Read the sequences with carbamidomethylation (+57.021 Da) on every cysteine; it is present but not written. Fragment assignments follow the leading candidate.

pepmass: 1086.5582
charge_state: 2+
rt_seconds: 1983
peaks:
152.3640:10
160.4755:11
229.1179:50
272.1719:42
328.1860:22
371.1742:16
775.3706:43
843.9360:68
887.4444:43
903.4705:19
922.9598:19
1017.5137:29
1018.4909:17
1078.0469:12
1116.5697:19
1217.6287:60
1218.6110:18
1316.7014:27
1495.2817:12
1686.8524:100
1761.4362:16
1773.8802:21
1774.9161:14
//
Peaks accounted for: y2 (272.17); y6 (775.37); y7 (903.47); y8 (1017.51); y9 (1116.57); y10 (1217.63); y11 (1316.70); y14 (1686.85); y14(2+) (843.94); y15 (1773.88); y15(2+) (887.44); y16(2+) (922.96); b2 (229.12); b3 (328.19); p-NH3(2+) (1078.05); PCL internal (371.17)
Assignment: VEVASPCLVTVNKPNYEPR [0.99]
Monoisotopic mass: 2171.1045 Da; Explained intensity: 86%; Bonds covered: 11 of 18; Observed mass: 2171.102 Da; Residues whose order the peaks leave open: V1-E2, P6-L8, P14-E17, P18-R19

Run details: The proteins underwent trypsin digestion. Measured on Q Exactive HF (HCD).